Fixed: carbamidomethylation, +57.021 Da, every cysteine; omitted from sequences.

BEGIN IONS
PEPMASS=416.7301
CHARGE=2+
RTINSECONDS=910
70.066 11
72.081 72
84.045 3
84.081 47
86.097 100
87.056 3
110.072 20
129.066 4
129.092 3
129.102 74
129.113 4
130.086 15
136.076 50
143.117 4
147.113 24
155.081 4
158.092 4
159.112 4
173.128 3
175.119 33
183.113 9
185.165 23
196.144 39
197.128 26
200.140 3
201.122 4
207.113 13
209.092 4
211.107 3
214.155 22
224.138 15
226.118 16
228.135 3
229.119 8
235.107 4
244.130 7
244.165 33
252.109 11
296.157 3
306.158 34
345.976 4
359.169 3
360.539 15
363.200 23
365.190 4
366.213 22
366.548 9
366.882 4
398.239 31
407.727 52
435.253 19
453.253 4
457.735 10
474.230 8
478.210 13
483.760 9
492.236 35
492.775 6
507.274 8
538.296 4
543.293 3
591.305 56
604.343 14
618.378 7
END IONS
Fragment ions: 72.08 [immonium V], 84.05 [immonium E-H2O], 86.10 [immonium L/I], 129.11 [immonium R], 158.09 [y1-NH3], 175.12 [y1], 214.16 [a2], 224.14 [b2-H2O], 296.16 [y5²⁺], 363.20 [y3], 407.73 [prec-H2O²⁺], 474.23 [y4-H2O], 492.24 [y4], 591.31 [y5]
Best candidate: QIVETSR, probability 90%
Theoretical neutral mass: 831.4450 Da
Intensity explained: 38%
Measured neutral mass: 831.446 Da

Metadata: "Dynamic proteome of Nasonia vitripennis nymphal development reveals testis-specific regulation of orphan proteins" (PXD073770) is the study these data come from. This one is from Nasonia vitripennis. Cleaved with trypsin. For these measurements the instrument was Q Exactive HF.